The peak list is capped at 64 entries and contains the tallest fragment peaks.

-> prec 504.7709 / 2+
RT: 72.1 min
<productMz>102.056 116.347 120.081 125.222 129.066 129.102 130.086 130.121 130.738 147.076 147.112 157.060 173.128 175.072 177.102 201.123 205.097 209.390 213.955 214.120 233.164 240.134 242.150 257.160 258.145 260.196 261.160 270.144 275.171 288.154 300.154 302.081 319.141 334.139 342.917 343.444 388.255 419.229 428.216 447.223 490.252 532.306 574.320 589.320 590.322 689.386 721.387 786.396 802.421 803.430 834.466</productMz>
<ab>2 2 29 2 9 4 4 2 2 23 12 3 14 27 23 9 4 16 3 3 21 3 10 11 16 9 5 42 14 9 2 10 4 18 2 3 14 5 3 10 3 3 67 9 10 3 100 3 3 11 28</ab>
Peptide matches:
1. SSLFADIQK: 0.99
Chemical formula: C45H73N11O15
Calculated mass: 1007.5288 Da
Precursor error: -1.5 ppm
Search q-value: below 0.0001
Protein: Phosphoserine aminotransferase (serC, A0A3Q8CZB0)
Residues: 43-51
Stretches of unproven order: A5-D6
Peak annotations: immonium F at 120.081; y1-H2O at 129.102; y1-NH3 at 130.086; a2 at 147.076; y1 at 147.112; b2-H2O at 157.060; internal SL-CO at 173.128; b2 at 175.072; internal SL at 201.123; internal LF-CO at 233.164; internal IQ at 242.150; y2-H2O at 257.160; y2-NH3 at 258.145; internal LF at 261.160; b3-H2O at 270.144; y2 at 275.171; b3 at 288.154; internal ADI at 300.154; internal FAD at 334.139; y3 at 388.255; internal SLFA at 419.229; internal ADIQ at 428.216; internal LFAD at 447.223; y5 at 574.320; y6 at 721.387; y7 at 834.466

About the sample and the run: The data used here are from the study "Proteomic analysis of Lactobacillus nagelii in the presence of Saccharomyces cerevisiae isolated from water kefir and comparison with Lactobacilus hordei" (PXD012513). Conditions of this sample: organism: Liquorilactobacillus hordei; strain: TMW 1.1822; material: whole culture cells; treatment: none (single culture); time: 10 hour; medium: water kefir medium. Digestion was done with trypsin. For these measurements the instrument was Q Exactive HF and fragmentation was done by HCD.